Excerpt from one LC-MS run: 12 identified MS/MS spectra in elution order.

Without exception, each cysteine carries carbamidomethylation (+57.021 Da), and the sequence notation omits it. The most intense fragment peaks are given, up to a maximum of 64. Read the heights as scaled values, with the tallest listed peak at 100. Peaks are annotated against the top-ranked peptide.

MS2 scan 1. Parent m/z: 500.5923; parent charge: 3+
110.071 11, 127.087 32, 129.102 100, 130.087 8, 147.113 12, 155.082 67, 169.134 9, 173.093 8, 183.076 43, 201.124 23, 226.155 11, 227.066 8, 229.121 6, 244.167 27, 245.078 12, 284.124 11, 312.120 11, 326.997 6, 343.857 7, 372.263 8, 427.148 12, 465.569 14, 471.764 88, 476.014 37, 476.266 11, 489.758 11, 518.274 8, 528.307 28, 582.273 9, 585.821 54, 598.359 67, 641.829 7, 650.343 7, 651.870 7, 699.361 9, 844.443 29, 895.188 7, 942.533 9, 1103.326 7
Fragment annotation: 147.113 is y1 +K, 244.167 is y2 +P, 372.263 is y3 +K, 598.359 is y5 +PE, 942.533 is y8 +SEK, 471.764 is y8²⁺, 528.307 is y9²⁺ +I, 585.821 is y10²⁺ +D, 650.343 is y11²⁺ +E, 129.102 is y1-H2O, 130.087 is y1-NH3, 226.155 is y2-H2O, 641.829 is y11-NH3²⁺, 183.076 is b2-H2O, 312.120 is b3-H2O, 427.148 is b4-H2O, 173.093 is a2, 201.124 is int IS, 227.066 is int ED-H2O, 229.121 is int DI, 245.078 is int ED
Candidate: EAEDISEKPEKPK - very strong, 99%
Calculated mass: 1498.7515 Da
Order not shown by the fragments: E1-A2, S6-K8, P9-E10

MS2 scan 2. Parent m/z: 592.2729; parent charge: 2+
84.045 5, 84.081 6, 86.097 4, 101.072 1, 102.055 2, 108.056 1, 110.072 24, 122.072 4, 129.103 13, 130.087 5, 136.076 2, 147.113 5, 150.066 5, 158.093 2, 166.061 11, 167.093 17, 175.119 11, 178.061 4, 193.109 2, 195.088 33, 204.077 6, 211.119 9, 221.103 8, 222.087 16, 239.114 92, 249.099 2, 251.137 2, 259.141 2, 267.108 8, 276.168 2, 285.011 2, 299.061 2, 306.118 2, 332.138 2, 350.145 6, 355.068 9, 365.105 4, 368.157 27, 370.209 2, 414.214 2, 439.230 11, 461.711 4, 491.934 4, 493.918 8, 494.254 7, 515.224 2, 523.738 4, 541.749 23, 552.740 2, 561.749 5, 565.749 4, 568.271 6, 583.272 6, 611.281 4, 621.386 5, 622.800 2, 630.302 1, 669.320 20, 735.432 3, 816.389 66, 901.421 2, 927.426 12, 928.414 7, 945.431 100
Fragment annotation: 175.119 is y1 +R, 276.168 is y2 +T, 439.230 is y3 +Y, 568.271 is y4 +E, 669.320 is y5 +T, 816.389 is y6 +F, 945.431 is y7 +E, 541.749 is y8²⁺ +H, 239.114 is b2 +TH, 368.157 is b3 +E, 515.224 is b4 +F, 158.093 is y1-NH3, 259.141 is y2-NH3, 927.426 is y7-H2O, 221.103 is b2-H2O, 350.145 is b3-H2O, 211.119 is a2, 583.272 is prec-H2O²⁺, 249.099 is int HE-H2O, 267.108 is int HE, 84.045 is imm(E-H2O), 102.055 is imm(E), 110.072 is imm(H), 136.076 is imm(Y)
Candidate: THEFTEYTR - very strong, 99%
Calculated mass: 1182.5306 Da
Order not shown by the fragments: none

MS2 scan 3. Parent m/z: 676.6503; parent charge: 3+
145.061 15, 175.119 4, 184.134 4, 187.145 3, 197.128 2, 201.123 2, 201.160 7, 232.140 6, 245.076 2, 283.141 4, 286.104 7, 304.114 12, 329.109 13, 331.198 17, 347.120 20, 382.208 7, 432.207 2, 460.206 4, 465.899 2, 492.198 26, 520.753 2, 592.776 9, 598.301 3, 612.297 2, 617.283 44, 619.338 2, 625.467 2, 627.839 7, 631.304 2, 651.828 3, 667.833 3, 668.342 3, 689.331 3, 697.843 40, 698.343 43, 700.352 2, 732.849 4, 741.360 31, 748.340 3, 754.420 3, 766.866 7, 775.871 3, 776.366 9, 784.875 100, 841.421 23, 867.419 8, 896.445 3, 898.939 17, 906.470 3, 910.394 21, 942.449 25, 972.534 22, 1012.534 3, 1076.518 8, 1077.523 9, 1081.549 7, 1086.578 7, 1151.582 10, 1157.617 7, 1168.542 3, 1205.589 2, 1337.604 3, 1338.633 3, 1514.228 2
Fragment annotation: 175.119 is y1 +R, 232.140 is y2 +G, 520.753 is y8²⁺, 592.776 is y10²⁺ +GS, 697.843 is y12²⁺ +PI, 741.360 is y13²⁺ +S, 784.875 is y14²⁺ +S, 841.421 is y15²⁺ +I, 898.939 is y16²⁺ +D, 942.449 is y17²⁺ +S, 145.061 is b1 +[Carbamyl]-T, 347.120 is b3 +SD, 460.206 is b4 +I, 689.331 is y12-NH3²⁺, 732.849 is y13-NH3²⁺, 775.871 is y14-H2O²⁺, 776.366 is y14-NH3²⁺, 329.109 is b3-H2O, 201.123 is int IS, 698.343 is y12²⁺ iso1
Candidate: [Carbamyl]-TSDISSPIGSHREEQEGR - very strong, 99%
Calculated mass: 2026.9304 Da
Order not shown by the fragments: P7-I8, G9-S10, H11-E16

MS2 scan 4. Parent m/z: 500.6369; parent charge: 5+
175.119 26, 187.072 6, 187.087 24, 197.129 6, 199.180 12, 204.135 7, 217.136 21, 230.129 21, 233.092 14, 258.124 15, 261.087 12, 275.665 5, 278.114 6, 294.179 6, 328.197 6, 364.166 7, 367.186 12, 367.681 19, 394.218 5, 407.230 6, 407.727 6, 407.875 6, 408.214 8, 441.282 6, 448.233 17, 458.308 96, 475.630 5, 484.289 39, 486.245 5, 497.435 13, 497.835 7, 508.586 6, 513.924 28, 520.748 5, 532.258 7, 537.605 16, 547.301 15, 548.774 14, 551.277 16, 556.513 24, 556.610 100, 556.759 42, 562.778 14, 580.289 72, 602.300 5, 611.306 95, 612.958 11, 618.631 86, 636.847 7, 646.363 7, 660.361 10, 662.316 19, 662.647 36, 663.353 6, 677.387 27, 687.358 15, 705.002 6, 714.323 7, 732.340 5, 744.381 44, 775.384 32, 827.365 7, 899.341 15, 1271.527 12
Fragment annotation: 175.119 is y1 +R, 732.340 is y6, 548.774 is y9²⁺ +HAR, 513.924 is y13³⁺, 537.605 is y14³⁺ +A, 556.610 is y15³⁺ +G, 580.289 is y16³⁺ +A, 618.631 is y17³⁺ +D, 662.316 is y18³⁺ +M, 705.002 is y20³⁺ +GA, 258.124 is b2 +AW, 230.129 is a2, 662.647 is y18³⁺ iso1
Candidate: AWQGAMDAGAASREHARWQGGER at M+1 - strong, 90%
Calculated mass: 2497.1418 Da
Order not shown by the fragments: A1-W2, G4-A5, A11-E14, H15-R17, W18-E22

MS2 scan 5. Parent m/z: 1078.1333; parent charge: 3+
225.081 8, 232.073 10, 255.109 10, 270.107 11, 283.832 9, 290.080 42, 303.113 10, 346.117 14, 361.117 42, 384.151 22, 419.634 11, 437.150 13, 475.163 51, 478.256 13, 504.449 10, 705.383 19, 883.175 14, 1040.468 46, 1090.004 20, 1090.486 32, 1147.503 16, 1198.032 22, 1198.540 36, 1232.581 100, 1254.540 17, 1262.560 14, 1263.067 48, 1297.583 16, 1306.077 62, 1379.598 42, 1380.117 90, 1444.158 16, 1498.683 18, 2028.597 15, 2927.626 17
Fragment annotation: 478.256 is y4, 705.383 is y6 +LN, 1232.581 is y11, 1040.468 is y18²⁺, 1090.004 is y19²⁺ +V, 1147.503 is y20²⁺ +D, 1198.032 is y21²⁺ +T, 1262.560 is y22²⁺ +E, 1306.077 is y23²⁺ +S, 1379.598 is y24²⁺ +F, 1444.158 is y25²⁺ +E, 346.117 is b3 +[Carbamyl]-AAC, 475.163 is b4 +E, 1297.583 is y23-NH3²⁺, 232.073 is int AC, 290.080 is int CE, 361.117 is int ACE, 437.150 is int CEF, 1198.540 is y21²⁺ iso1
Candidate: [Carbamyl]-AACEFSETDVTNTEHHQPSNNDLNTTEK - strong, 90%
Calculated mass: 3231.3647 Da
Order not shown by the fragments: A1-C3, T11-Q17, P18-D22, L23-N24, T25-K28

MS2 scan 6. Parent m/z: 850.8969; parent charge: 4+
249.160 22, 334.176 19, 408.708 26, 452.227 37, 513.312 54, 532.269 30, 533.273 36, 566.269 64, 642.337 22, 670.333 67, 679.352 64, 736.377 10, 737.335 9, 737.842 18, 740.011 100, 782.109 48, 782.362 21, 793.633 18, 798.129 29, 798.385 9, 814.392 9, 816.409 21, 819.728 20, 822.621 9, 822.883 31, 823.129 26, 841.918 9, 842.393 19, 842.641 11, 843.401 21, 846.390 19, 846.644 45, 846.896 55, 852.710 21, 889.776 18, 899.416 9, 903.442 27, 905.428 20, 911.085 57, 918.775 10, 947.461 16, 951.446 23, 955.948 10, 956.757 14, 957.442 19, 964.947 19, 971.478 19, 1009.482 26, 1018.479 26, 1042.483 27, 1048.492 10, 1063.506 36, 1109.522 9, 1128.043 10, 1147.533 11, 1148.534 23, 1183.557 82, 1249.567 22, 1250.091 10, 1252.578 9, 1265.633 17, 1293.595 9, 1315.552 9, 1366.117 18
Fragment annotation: 452.227 is y4, 566.269 is y5 +N, 679.352 is y6 +L, 816.409 is y7 +H, 408.708 is y7²⁺, 903.442 is y8 +S, 1018.479 is y9 +D, 737.335 is y14²⁺, 1109.522 is y21²⁺, 740.011 is y21³⁺, 1366.117 is y26²⁺, 911.085 is y26³⁺, 956.757 is y27³⁺ +H, 822.621 is y31⁴⁺, 334.176 is b3 +IYG, 533.273 is b5 +AQ, 670.333 is b6 +H, 1183.557 is b11, 1048.492 is b20²⁺, 1249.567 is b24²⁺, 955.948 is b18-NH3²⁺, 249.160 is a2, 642.337 is a6, 846.390 is prec-H2O⁴⁺, 846.644 is prec-NH3⁴⁺, 846.896 is prec-NH3⁴⁺ iso1
Candidate: IYGAQHPMGLDVREDASSPAGTEDSHLNGYGR - strong, 90%
Calculated mass: 3399.5538 Da
Order not shown by the fragments: Y2-G3, A4-Q5, P7-D11, V12-S18, P19-A20, G21-E23, G29-R32

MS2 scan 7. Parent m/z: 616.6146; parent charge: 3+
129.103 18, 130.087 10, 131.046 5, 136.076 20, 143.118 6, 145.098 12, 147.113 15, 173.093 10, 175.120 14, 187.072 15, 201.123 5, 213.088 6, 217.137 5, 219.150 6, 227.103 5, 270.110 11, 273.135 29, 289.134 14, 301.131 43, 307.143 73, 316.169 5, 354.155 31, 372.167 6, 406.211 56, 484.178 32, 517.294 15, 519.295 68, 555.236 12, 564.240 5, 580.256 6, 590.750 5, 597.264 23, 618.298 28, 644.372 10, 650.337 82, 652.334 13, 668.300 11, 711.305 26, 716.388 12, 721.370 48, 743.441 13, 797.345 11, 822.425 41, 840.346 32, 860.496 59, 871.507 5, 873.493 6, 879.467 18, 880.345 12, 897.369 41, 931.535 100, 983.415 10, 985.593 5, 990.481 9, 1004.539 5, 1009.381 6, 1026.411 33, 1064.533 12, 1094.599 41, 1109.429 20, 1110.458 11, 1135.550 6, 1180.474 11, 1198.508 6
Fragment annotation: 147.113 is y1 +K, 307.143 is y2 +C, 406.211 is y3 +V, 519.295 is y4 +L, 650.337 is y5 +M, 721.370 is y6 +A, 822.425 is y7 +T, 131.046 is b1 +[Carbamyl]-S, 484.178 is b4 +SEH, 597.264 is b5 +I, 711.305 is b6 +N, 840.346 is b7 +E, 897.369 is b8 +G, 1026.411 is b9 +E, 564.240 is b10²⁺ +T, 1198.508 is b11 +A, 129.103 is y1-H2O, 130.087 is y1-NH3, 289.134 is y2-H2O, 990.481 is y9-H2O, 880.345 is b8-NH3, 1009.381 is b9-NH3, 555.236 is b10-H2O²⁺, 1180.474 is b11-H2O, 590.750 is b11-H2O²⁺, 145.098 is int TA-CO, 173.093 is int TA, 187.072 is int EG, 316.169 is int AML
Candidate: [Carbamyl]-SSEHINEGETAMLVCK - very strong, 99%
Calculated mass: 1846.8189 Da
Order not shown by the fragments: S2-H4

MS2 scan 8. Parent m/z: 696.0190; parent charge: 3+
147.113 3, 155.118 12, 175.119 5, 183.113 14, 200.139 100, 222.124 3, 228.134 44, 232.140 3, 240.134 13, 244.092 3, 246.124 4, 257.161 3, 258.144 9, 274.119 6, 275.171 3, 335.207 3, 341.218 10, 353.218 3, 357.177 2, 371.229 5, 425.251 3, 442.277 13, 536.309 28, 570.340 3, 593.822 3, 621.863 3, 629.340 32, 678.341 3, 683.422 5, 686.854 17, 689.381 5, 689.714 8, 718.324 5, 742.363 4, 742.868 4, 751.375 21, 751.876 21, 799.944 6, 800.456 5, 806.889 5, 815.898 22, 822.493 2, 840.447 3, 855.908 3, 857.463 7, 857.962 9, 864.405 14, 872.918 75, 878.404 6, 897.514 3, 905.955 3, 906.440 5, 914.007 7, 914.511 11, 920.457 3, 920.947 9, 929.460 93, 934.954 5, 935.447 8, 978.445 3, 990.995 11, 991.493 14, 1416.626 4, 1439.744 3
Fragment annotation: 175.119 is y1 +R, 232.140 is y2 +G, 442.277 is y4 +PI, 570.340 is y5 +Q, 683.422 is y6 +L, 536.309 is y9²⁺ +TMR, 593.822 is y10²⁺ +D, 629.340 is y11²⁺ +A, 686.854 is y12²⁺ +D, 751.375 is y13²⁺ +E, 815.898 is y14²⁺ +E, 872.918 is y15²⁺ +N, 929.460 is y16²⁺ +I, 228.134 is b2 +NI, 341.218 is b3 +I, 425.251 is y4-NH3, 822.493 is y7-NH3, 678.341 is y12-NH3²⁺, 742.363 is y13-H2O²⁺, 742.868 is y13-NH3²⁺, 806.889 is y14-H2O²⁺, 864.405 is y15-NH3²⁺, 920.457 is y16-H2O²⁺, 920.947 is y16-NH3²⁺, 200.139 is a2, 244.092 is int NE, 357.177 is int INE, 751.876 is y13²⁺ iso1
Candidate: NIINEEDADTMRLQPIGR at M+1 - strong, 90%
Calculated mass: 2084.0321 Da
Order not shown by the fragments: N1-I2, T10-R12, P15-I16

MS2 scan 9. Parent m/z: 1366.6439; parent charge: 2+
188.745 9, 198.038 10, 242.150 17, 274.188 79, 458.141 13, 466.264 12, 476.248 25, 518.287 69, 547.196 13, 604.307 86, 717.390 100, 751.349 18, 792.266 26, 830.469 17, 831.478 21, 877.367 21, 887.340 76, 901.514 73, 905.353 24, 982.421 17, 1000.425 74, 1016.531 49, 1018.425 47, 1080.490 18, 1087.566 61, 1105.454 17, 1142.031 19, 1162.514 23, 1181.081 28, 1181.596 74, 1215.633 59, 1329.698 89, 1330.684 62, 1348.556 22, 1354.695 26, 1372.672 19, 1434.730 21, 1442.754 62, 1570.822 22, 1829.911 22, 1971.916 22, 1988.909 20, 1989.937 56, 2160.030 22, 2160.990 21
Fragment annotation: 274.188 is y2 +VR, 476.248 is y4 +SD, 604.307 is y5 +Q, 717.390 is y6 +L, 830.469 is y7 +L, 901.514 is y8 +A, 1016.531 is y9 +D, 1087.566 is y10 +A, 1215.633 is y11 +Q, 1329.698 is y12 +N, 1442.754 is y13 +L, 1829.911 is y16 +EEQ[Deamidated], 1989.937 is y17 +C, 2160.030 is y19 +GL, 242.150 is b2 +LQ, 1971.916 is y17-H2O
Candidate: LQMEAGLCEEQ[Deamidated]LNQADALLQSDVR - strong, 90% or LQMEAGLCEEQLNQADALLQSDVR at M+1 - very weak, 5%
Calculated mass: 2731.2793 Da
Order not shown by the fragments: L1-Q2, M3-A5, G6-L7, E9-Q11, S21-D22, V23-R24

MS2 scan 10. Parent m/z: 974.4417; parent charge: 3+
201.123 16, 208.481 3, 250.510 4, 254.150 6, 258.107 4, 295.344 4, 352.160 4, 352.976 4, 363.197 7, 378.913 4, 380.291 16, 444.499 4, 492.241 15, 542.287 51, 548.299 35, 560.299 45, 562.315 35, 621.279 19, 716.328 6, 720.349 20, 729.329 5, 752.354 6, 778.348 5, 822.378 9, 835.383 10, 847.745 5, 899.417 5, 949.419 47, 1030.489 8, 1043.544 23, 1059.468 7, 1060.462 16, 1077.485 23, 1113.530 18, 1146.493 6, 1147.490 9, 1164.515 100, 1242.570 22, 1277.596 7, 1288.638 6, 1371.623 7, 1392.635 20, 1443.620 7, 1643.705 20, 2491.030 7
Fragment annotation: 363.197 is y3 +TSR, 492.241 is y4 +E, 621.279 is y5 +E, 720.349 is y6 +V, 835.383 is y7 +D, 949.419 is y8 +N, 1077.485 is y9 +Q, 1164.515 is y10 +S, 1277.596 is y11 +I, 1392.635 is y12 +D, 201.123 is b2 +VT, 899.417 is b8, 1113.530 is b10 +DV, 1242.570 is b11 +E, 729.329 is b13²⁺ +QS, 1643.705 is b15 +AD, 822.378 is b15²⁺, 352.160 is y6-NH3²⁺, 1059.468 is y9-H2O, 1060.462 is y9-NH3, 1146.493 is y10-H2O, 1147.490 is y10-NH3, 254.150 is b3-H2O, 258.107 is int EQ
Candidate: VTAEDFVHDVEQSADISQNDVEETSR at M+1 - strong, 90%
Calculated mass: 2919.3006 Da
Order not shown by the fragments: V1-T2, A3-H8, D9-V10, Q12-S13, T24-R26

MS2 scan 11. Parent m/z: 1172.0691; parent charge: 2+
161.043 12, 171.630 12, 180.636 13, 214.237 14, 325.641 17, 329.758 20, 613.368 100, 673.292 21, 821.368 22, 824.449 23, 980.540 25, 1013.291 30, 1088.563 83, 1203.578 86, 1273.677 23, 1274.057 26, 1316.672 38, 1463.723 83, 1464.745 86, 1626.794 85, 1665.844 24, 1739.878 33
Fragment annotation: 613.368 is y5, 1088.563 is y9, 1203.578 is y10 +D, 1316.672 is y11 +I, 1463.723 is y12 +F, 1626.794 is y13 +Y, 1739.878 is y14 +L
Candidate: DSVNSTLYFIDGMTWPEVLR - strong, 90%
Calculated mass: 2342.1253 Da
Order not shown by the fragments: D1-T6, G12-W15, P16-R20

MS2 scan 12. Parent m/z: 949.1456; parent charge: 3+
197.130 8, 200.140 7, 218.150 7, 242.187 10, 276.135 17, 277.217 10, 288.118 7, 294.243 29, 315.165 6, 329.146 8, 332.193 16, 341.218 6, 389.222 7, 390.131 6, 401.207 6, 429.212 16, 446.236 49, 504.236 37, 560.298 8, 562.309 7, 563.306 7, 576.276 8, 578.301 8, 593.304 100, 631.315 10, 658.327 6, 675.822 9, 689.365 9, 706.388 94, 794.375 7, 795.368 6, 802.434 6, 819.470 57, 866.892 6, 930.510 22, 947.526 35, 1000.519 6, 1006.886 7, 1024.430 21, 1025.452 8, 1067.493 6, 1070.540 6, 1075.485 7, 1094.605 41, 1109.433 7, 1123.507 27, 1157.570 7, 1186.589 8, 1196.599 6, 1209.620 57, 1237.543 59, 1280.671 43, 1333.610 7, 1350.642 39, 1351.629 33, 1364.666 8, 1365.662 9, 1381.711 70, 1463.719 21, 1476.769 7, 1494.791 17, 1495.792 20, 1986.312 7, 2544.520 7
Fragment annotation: 218.150 is y2 +AK, 332.193 is y3 +N, 446.236 is y4 +N, 593.304 is y5 +F, 706.388 is y6 +L, 819.470 is y7 +L, 947.526 is y8 +Q, 1094.605 is y9 +F, 1209.620 is y10 +D, 1280.671 is y11 +A, 1381.711 is y12 +T, 1494.791 is y13 +L, 242.187 is b2 +LK, 631.315 is b5 +MEE, 794.375 is b6 +Y, 1024.430 is b8 +DD, 1123.507 is b9 +V, 1237.543 is b10 +N, 1350.642 is b11 +L, 675.822 is b11²⁺, 1463.719 is b12 +L, 200.140 is y2-H2O, 315.165 is y3-NH3, 429.212 is y4-NH3, 576.276 is y5-NH3, 689.365 is y6-NH3, 802.434 is y7-NH3, 930.510 is y8-NH3, 1364.666 is y12-NH3, 1476.769 is y13-H2O, 1333.610 is b11-NH3, 866.892 is b15-H2O²⁺, 276.135 is int FQ, 288.118 is int TAD, 329.146 is int DVN, 341.218 is int NLL, 389.222 is int FQL, 390.131 is int MEE, 401.207 is int LTAD, 1365.662 is y12-NH3 iso1, 1495.792 is y13 iso1
Candidate: LKMEEYDDVNLLTADFQLLFNNAK at M+1 - strong, 90%
Calculated mass: 2843.4051 Da
Order not shown by the fragments: L1-K2, M3-E5, A23-K24

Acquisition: The sample was prepared from Homo sapiens. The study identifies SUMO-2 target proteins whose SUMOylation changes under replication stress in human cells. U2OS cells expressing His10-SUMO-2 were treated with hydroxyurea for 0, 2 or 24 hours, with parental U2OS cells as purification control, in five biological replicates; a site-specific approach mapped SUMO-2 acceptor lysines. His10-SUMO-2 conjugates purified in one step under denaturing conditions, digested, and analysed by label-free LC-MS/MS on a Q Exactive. Proteolysis was carried out with trypsin. Precursors were fragmented using HCD.